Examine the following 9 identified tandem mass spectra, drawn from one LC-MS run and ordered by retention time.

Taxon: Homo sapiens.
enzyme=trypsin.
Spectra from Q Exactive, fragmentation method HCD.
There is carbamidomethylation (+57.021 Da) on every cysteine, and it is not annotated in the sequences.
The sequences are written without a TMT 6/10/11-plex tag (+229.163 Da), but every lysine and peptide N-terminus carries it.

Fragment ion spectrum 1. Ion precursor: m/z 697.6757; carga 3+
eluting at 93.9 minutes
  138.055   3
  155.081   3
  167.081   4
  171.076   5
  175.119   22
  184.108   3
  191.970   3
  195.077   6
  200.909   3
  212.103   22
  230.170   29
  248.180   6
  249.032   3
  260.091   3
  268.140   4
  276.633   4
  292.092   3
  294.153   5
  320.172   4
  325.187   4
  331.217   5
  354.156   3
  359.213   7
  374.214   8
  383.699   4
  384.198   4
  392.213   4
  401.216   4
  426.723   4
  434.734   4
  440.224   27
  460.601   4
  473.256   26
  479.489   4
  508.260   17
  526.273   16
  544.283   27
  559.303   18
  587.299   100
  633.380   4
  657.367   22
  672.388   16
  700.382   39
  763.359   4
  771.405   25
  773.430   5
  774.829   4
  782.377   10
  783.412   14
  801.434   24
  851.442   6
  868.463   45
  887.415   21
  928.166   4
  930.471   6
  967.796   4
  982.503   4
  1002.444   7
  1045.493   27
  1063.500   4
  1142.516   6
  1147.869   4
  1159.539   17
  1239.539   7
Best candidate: ENNLTEDNPNLSM(ox)AQR
Conf.: highly likely, 90%
Other possibilities: none
Assigned peaks: b3 at 587.299, y8-CH4SO at 868.463, b4 at 700.382, tag ion at 230.170, b7 at 1045.493, y5-CH4SO at 544.283, b2 at 473.256, b5 at 801.434, y6-CH4SO at 657.367, y1 at 175.119, int. NP at 212.103, a3 at 559.303, b8 at 1159.539, a4 at 672.388, b5-H2O at 783.412, y3 at 374.214, b1 at 359.213, b8-NH3 at 1142.516, b6 at 930.471, a5 at 773.430, a1 at 331.217, int. PNL at 325.187, y9-CH4SO at 982.503, int. NP-CO at 184.108

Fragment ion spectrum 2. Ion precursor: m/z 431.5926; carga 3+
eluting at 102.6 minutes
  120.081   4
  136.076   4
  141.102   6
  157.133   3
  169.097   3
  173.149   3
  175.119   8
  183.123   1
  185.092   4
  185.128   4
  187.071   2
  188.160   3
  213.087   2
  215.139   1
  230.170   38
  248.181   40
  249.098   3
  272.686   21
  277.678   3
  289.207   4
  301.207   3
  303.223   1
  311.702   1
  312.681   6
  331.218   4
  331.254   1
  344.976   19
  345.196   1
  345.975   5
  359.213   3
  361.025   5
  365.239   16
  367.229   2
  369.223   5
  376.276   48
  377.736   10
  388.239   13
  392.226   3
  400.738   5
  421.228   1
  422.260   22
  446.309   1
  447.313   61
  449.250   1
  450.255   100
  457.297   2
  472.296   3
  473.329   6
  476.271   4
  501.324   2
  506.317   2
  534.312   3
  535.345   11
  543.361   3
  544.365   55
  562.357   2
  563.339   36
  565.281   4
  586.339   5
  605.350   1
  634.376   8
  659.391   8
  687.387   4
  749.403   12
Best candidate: GYLADPAK
Conf.: almost certain, 99%
Other possibilities: none
Assigned peaks: b2 at 450.255, y2 at 447.313, y3 at 544.365, y1 at 376.276, tag ion at 230.170, b3 at 563.339, y6²⁺ at 422.260, y3²⁺ at 272.686, b5 at 749.403, a3 at 535.345, b4 at 634.376, y4 at 659.391, int. PA-CO at 141.102, int. LA at 185.128, imm. Y at 136.076, int. DP-CO at 185.092, int. LA-CO at 157.133, int. PA at 169.097, int. DP at 213.087, int. AD at 187.071

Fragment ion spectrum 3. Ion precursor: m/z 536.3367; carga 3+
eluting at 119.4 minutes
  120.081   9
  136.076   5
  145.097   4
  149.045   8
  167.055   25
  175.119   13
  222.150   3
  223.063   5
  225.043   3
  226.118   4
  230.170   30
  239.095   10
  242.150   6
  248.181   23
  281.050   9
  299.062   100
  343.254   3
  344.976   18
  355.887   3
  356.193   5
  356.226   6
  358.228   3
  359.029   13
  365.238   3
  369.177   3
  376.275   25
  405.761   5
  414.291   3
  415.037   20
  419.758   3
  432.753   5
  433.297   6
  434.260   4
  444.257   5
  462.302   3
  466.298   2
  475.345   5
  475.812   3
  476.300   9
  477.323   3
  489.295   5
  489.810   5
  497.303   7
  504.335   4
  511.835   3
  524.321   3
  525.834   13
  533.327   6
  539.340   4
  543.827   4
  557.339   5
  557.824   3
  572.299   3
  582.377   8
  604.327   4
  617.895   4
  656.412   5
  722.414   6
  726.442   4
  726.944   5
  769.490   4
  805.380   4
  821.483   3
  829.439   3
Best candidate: GRAPQVLVLAPTR
Conf.: almost certain, 99%
Other possibilities: none
Assigned peaks: tag ion at 230.170, y1 at 175.119, b8²⁺ at 525.834, b7²⁺ at 476.300, b9²⁺ at 582.377, b3-NH3 at 497.303, b5-NH3 at 722.414, y5 at 557.339, y6 at 656.412, y3-NH3 at 356.193, y9-H2O²⁺ at 489.810, y4 at 444.257, b10²⁺ at 617.895, y7 at 769.490, b6²⁺ at 419.758, b2²⁺ at 222.150, b6-NH3 at 821.483

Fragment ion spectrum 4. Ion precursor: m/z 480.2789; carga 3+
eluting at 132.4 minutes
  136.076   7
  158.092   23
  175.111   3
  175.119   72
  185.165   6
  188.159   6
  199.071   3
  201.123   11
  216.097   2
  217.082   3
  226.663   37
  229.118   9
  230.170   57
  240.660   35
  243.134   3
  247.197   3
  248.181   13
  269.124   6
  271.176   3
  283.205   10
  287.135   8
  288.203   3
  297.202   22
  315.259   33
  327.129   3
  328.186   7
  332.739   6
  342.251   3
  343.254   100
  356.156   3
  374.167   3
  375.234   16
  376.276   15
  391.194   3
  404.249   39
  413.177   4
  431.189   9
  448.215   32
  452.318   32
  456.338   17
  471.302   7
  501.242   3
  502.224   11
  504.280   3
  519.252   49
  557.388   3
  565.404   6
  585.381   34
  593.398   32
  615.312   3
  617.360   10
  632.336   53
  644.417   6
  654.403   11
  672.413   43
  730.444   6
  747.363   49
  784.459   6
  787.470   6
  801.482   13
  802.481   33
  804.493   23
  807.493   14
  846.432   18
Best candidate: LHLVDLAGSER
Conf.: highly likely, 85%
Other possibilities: IHLVDLAGSER (less likely, 10%)
I/L variants: identical fragment masses.
Assigned peaks, taking the likeliest candidate: b1 at 343.254, y1 at 175.119, tag ion at 230.170, y6 at 632.336, y7 at 747.363, y5 at 519.252, b5²⁺ at 404.249, b2²⁺ at 240.660, a1 at 315.259, y4 at 448.215, a2 at 452.318, b3 at 593.398, y1-NH3 at 158.092, b3²⁺ at 297.202, y8 at 846.432, b5 at 807.493, int. DL-CO at 201.123, y5-NH3 at 502.224, int. DL at 229.118, y4-NH3 at 431.189, y2-NH3 at 287.135, int. LVD at 328.186, a3 at 565.404, y5-H2O at 501.242, y3 at 391.194, int. SE at 217.082, y3-NH3 at 374.167, int. SE-H2O at 199.071, y6-NH3 at 615.312, y4-NH3²⁺ at 216.097

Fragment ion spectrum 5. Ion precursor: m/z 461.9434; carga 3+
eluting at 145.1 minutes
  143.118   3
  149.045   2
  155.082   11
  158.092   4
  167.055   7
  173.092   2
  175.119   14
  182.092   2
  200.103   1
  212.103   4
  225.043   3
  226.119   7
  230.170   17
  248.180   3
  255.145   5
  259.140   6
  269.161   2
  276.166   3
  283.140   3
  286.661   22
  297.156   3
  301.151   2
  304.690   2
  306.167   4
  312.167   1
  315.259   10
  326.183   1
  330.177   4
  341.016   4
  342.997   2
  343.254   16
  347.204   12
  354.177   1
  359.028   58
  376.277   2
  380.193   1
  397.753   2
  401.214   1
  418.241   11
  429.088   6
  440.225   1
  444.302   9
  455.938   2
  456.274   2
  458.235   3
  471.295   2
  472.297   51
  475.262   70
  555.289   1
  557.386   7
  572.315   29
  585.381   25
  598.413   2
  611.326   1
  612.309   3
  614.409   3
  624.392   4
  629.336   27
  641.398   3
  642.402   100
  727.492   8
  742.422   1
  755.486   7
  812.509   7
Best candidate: LELGIGPGAATR
Conf.: almost certain, 99%
Other possibilities: none
Assigned peaks: b4 at 642.402, y5 at 475.262, b2 at 472.297, y6 at 572.315, y7 at 629.336, b3 at 585.381, y6²⁺ at 286.661, tag ion at 230.170, b1 at 343.254, y1 at 175.119, y3 at 347.204, int. GP at 155.082, y4 at 418.241, a1 at 315.259, a2 at 444.302, a5 at 727.492, b5 at 755.486, b6 at 812.509, int. PGA at 226.119, a3 at 557.386, y2-NH3 at 259.140, y1-NH3 at 158.092, y7-H2O²⁺ at 306.167, b4-H2O at 624.392, int. GPG at 212.103, y3-NH3 at 330.177, a4 at 614.409, int. PGAA at 297.156, int. GPGA at 283.140, y2 at 276.166, y7-NH3 at 612.309, y5-NH3 at 458.235, int. AT at 173.092, parent-H2O³⁺ M+1 at 456.274, parent-H2O³⁺ at 455.938, int. GAAT at 301.151, int. GAA at 200.103, y7-H2O at 611.326, y8 at 742.422, y6-NH3 at 555.289, y4-NH3 at 401.214

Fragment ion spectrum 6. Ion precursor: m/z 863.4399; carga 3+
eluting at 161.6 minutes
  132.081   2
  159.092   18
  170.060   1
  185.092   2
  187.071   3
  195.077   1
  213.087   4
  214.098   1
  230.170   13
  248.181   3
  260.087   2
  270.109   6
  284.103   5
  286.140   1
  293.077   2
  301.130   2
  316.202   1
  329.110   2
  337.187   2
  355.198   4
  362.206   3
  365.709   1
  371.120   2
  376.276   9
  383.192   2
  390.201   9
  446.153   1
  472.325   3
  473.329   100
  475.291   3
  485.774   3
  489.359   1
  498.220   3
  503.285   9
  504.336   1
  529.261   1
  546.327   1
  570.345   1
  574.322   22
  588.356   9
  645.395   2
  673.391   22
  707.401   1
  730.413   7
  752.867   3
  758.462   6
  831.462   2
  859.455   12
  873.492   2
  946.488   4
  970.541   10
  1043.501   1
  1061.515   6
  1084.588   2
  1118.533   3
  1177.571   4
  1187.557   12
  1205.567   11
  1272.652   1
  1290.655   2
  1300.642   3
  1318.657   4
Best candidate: CIAVGESDGSIWNPDGIDPK
Conf.: almost certain, 99%
Other possibilities: none
Assigned peaks: y2 at 473.329, b3 at 574.322, b4 at 673.391, imm. W at 159.092, tag ion at 230.170, b10-H2O at 1187.557, b6 at 859.455, b10 at 1205.567, y7 at 970.541, y3 at 588.356, b2 at 503.285, y1 at 376.276, b1 at 390.201, b5 at 730.413, y5 at 758.462, b8 at 1061.515, int. PDG at 270.109, int. PD at 213.087, b11 at 1318.657, a10 at 1177.571, b7 at 946.488, y7²⁺ at 485.774, int. PDGID at 498.220, b9 at 1118.533, a1 at 362.206, b11-H2O at 1300.642, int. GE at 187.071, a2 at 475.291, int. PD-CO at 185.092, y6 at 873.492, int. WN at 301.130, a11 at 1290.655, int. SDG at 260.087, y8 at 1084.588, int. PDGI at 383.192, a6 at 831.462, a4 at 645.395, int. VGE at 286.140, a3 at 546.327, y3-H2O at 570.345

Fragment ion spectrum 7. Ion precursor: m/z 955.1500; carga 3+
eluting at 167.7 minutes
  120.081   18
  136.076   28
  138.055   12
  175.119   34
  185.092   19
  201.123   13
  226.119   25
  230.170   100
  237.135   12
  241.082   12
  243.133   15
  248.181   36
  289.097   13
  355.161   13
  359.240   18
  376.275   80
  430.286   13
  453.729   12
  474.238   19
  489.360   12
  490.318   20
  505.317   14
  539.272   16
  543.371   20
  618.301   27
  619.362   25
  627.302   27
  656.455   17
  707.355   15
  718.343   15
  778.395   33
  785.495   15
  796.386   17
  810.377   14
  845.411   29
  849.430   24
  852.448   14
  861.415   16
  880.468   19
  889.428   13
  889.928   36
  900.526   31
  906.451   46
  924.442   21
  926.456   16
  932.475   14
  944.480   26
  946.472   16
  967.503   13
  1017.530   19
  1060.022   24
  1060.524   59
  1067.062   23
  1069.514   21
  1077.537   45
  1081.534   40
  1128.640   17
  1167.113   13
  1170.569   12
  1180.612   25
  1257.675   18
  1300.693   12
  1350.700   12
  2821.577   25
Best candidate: DNFTAAGYTTLEAVVHVNQEDLAR
Conf.: almost certain, 99%
Other possibilities: none
Assigned peaks: tag ion at 230.170, b7 at 906.451, y9 at 1081.534, y1 at 175.119, b5 at 778.395, y7 at 845.411, imm. Y at 136.076, y8 at 944.480, y10 at 1180.612, b6 at 849.430, b8 at 1069.514, imm. F at 120.081, y3 at 359.240, b4 at 707.355, b7-NH3 at 889.428, b9 at 1170.569

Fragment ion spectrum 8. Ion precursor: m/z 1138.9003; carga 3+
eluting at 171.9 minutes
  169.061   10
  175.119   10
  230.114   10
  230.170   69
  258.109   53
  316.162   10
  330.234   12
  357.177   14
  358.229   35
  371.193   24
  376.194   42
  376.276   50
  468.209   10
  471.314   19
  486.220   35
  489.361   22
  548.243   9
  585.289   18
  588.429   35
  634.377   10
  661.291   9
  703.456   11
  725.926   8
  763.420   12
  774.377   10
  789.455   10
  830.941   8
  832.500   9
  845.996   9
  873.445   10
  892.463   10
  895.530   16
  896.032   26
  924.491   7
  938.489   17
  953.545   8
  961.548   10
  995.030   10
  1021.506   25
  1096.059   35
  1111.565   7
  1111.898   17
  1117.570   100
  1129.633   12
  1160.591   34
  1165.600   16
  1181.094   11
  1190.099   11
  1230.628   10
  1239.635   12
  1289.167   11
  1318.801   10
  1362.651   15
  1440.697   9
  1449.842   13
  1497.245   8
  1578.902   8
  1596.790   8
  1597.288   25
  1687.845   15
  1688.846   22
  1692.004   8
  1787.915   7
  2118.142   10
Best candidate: QLYEEEIRELQSQISDTSVVLSM(ox)DNSR
Conf.: almost certain, 99%
Other possibilities: none
Assigned peaks: b7-NH3 at 1117.570, tag ion at 230.170, y3 at 376.194, b16²⁺ at 1096.059, b1 at 358.229, y11-CH4SO at 1160.591, b6 at 1021.506, int. ELQ at 371.193, b2 at 471.314, b13²⁺ at 938.489, y13-CH4SO at 1362.651, a1 at 330.234, b4 at 763.420, b19²⁺ at 1239.635, b20²⁺ at 1289.167, b18²⁺ at 1190.099, b18-H2O²⁺ at 1181.094, b19-H2O²⁺ at 1230.628, b3 at 634.377, y8-CH4SO at 873.445, b14²⁺ at 995.030, y1 at 175.119, y7-CH4SO at 774.377, b5 at 892.463, y6-CH4SO at 661.291, b11²⁺ at 830.941

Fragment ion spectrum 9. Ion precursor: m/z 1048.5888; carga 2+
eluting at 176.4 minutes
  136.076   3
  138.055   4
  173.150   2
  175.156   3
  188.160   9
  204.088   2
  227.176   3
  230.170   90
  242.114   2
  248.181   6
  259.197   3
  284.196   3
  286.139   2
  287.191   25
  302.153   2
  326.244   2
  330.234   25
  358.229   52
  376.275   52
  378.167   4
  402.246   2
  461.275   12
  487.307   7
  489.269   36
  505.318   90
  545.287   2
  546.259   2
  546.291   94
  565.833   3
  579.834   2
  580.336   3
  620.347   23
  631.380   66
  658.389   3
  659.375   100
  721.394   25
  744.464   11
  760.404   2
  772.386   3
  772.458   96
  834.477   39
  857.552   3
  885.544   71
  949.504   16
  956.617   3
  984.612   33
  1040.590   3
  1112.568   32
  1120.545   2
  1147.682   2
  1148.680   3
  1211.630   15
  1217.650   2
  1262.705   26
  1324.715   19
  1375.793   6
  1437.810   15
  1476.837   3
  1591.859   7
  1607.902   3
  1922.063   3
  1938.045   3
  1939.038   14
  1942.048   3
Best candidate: GAMGIILVYDITDEK
Conf.: almost certain, 99%
Other possibilities: none
Assigned peaks: b5 at 659.375, b6 at 772.458, b4 at 546.291, tag ion at 230.170, y2 at 505.318, b7 at 885.544, a5 at 631.380, b2 at 358.229, y1 at 376.275, y5 at 834.477, b3 at 489.269, b8 at 984.612, y7 at 1112.568, b10 at 1262.705, y4 at 721.394, a2 at 330.234, b1 at 287.191, y3 at 620.347, y9 at 1324.715, y6 at 949.504, y10 at 1437.810, y8 at 1211.630, a3 at 461.275, a6 at 744.464, b13 at 1591.859, y2-H2O at 487.307, b11 at 1375.793, int. VYD at 378.167, int. II at 227.176, y12 at 1607.902, int. GII at 284.196, a1 at 259.197, a7 at 857.552, imm. Y at 136.076, b9 M+1 at 1148.680, b12 at 1476.837, a8 at 956.617, b9 at 1147.682, int. ILV at 326.244, int. MGI at 302.153